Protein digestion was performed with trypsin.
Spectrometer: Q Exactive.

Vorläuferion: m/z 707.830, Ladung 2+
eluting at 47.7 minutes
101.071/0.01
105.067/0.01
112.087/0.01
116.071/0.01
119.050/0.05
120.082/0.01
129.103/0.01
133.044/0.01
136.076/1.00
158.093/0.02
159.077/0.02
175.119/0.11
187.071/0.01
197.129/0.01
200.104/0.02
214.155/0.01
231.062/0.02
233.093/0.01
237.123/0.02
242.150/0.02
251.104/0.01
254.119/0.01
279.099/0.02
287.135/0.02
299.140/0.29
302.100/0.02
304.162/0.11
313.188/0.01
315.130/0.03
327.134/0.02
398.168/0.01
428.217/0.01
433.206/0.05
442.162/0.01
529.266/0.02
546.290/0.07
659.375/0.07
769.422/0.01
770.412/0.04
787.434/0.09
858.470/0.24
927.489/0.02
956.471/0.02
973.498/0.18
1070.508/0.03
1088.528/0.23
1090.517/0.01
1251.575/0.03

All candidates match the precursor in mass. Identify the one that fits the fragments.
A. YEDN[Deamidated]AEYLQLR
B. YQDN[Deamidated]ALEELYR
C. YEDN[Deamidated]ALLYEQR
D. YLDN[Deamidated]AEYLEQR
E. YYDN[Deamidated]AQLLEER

E (YYDN[Deamidated]AQLLEER). How many b and y ions does each candidate match? 2 for A, 2 for B, 2 for C, 2 for D and 11 for E.

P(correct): 99%
What each peak is: y1 (175.119); y2 (304.162); y3 (433.206); y4 (546.290); y5 (659.375); y6 (787.434); y7 (858.470); y8 (973.498); y9 (1088.528); b2 (327.134); b3 (442.162); y1-NH3 (158.093); y2-NH3 (287.135); y4-NH3 (529.266); y6-H2O (769.422); y6-NH3 (770.412); y8-NH3 (956.471); y9-H2O (1070.508); a2 (299.140); N[Deamidated]A-CO internal (159.077); N[Deamidated]A internal (187.071); AQ internal (200.104); QL-CO internal (214.155); DN[Deamidated] internal (231.062); QL internal (242.150); YD-CO internal (251.104); YD internal (279.099); DN[Deamidated]A internal (302.100); AQL internal (313.188); N[Deamidated]AQ internal (315.130); N[Deamidated]AQL internal (428.217); immonium Q (101.071); immonium R-NH3 (112.087); immonium Y (136.076)